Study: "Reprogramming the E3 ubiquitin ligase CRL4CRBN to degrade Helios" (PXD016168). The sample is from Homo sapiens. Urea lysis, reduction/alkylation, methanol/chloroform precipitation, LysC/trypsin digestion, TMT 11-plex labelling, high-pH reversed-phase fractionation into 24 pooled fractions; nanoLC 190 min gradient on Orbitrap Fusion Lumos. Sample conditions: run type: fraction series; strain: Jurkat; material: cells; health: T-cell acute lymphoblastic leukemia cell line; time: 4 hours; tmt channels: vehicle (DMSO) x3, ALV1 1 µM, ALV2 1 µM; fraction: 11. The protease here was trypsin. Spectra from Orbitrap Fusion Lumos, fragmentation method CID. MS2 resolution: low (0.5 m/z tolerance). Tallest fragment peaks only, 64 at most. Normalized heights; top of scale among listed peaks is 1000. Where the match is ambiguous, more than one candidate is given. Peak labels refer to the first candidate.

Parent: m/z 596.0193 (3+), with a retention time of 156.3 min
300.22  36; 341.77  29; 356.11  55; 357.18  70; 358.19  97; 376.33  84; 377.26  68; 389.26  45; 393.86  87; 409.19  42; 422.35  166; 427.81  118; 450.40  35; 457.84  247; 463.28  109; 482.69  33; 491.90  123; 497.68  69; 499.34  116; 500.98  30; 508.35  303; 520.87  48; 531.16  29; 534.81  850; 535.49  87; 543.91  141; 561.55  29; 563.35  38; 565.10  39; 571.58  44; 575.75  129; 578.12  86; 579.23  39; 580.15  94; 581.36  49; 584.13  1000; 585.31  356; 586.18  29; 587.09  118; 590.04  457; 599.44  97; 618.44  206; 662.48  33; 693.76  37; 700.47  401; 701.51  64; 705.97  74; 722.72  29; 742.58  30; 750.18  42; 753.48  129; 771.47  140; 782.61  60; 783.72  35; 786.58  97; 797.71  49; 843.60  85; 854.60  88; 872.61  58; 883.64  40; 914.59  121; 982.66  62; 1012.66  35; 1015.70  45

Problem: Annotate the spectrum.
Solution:
* 300.22 = y5++
* 389.26 = y3
* 393.86 = b5++
* 422.35 = b6++
* 427.81 = y8-H2O++
* 457.84 = b7++
* 463.28 = y9-H2O++
* 491.90 = y10-H2O++
* 499.34 = b8-H2O++
* 500.98 = y10++
* 508.35 = b8++
* 534.81 = b9-H2O++
* 543.91 = b9++
* 590.04 = precursor-H2O+++
* 599.44 = y5
* 618.44 = b3
* 700.47 = y6
* 701.51 = y6 iso1
* 753.48 = y7-H2O
* 771.47 = y7
* 786.58 = b5
* 843.60 = b6
* 854.60 = y8-H2O
* 872.61 = y8
* 914.59 = b7
* 982.66 = y10-H2O
* 1015.70 = b8

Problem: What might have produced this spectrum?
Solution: [TMT6plex]-LQFPAGATATPITIR
Match confidence: 99%

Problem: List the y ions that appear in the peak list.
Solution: y3, y5, y6, y7, y8 and y10.

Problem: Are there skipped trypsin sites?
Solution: No missed cleavages.

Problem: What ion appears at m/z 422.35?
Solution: m/z 422.35 represents b6++, namely the first 6 residues (LQFPAG), charge 2+.